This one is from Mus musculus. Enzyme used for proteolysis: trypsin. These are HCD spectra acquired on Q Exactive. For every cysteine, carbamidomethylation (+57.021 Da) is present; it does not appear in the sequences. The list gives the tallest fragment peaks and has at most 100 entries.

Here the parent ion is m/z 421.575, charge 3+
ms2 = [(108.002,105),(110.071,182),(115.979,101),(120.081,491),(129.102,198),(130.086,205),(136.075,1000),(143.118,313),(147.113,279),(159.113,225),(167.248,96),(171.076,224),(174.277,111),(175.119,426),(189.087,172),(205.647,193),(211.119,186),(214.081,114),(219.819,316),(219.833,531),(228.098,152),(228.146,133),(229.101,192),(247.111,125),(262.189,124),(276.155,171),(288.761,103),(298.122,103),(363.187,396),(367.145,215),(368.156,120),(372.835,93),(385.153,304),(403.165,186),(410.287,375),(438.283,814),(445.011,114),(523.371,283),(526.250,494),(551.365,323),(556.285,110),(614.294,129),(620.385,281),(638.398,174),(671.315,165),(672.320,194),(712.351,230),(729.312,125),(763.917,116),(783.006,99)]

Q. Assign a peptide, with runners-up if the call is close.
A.
1. ARPLISVYSEK, 0.99

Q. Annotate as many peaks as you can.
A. 129.102 [y1-18], 130.086 [y1-17], 136.075 [immonium Y], 147.113 [y1], 211.119 [b2-17], 228.146 [b2], 276.155 [y2], 363.187 [y3], 410.287 [a4], 438.283 [b4], 523.371 [a5], 526.250 [y4], 551.365 [b5], 620.385 [b6-18], 638.398 [b6], 712.351 [y6]

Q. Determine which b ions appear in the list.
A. b2, b4, b5 and b6.

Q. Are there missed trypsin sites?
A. No missed sites.